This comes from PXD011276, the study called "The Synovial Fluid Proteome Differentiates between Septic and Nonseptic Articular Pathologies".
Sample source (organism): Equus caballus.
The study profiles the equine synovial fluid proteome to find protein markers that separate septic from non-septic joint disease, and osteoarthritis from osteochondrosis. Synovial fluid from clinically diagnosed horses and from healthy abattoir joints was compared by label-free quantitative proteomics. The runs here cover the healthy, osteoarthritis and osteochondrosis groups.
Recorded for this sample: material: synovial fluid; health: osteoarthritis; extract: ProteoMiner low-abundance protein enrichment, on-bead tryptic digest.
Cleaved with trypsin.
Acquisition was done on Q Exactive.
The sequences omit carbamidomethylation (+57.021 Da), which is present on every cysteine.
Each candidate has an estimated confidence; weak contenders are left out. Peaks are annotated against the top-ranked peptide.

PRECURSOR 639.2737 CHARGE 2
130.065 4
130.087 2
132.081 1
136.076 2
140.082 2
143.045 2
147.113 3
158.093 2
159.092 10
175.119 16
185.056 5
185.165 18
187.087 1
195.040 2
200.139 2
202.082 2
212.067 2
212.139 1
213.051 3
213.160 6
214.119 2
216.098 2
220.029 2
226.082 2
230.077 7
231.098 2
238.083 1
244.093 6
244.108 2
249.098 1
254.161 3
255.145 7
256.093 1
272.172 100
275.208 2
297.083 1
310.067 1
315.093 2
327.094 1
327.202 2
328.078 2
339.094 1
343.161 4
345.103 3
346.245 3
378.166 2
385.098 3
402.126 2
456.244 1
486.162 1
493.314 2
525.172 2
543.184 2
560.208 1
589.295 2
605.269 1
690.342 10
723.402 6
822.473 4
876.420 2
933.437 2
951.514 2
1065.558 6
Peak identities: {"y1-NH3": 158.093, "immonium W": 159.092, "y1": 175.119, "a2": 202.082, "b2-H2O": 212.067, "b2-NH3": 213.051, "b2": 230.077, "int. GW": 244.108, "y2-H2O": 254.161, "y2-NH3": 255.145, "y2": 272.172, "b3-H2O": 327.094, "b3-NH3": 328.078, "b3": 345.103, "b4-NH3": 385.098, "b4": 402.126, "y5": 589.295, "y6": 690.342, "y7": 876.420, "y8": 933.437}
Best hit: DNDGWTTTDPR
Assignment confidence: firm, 99%
Matched intensity: 60%
Bond coverage: 7 of 10
From protein: Fibrinogen beta chain (FGB, F6PH38)
Location: 415-425
Neutral mass: 1276.533 Da
Probably mixed in: LVNEVTEFAKK, 2+, precursor 639.36. Ions: y1 147.113, b2 213.160, y2 275.208, b3 327.202, y3 346.245, b4 456.244, y4 493.314, y6 723.402, y7 822.473, y8 951.514, y9 1065.558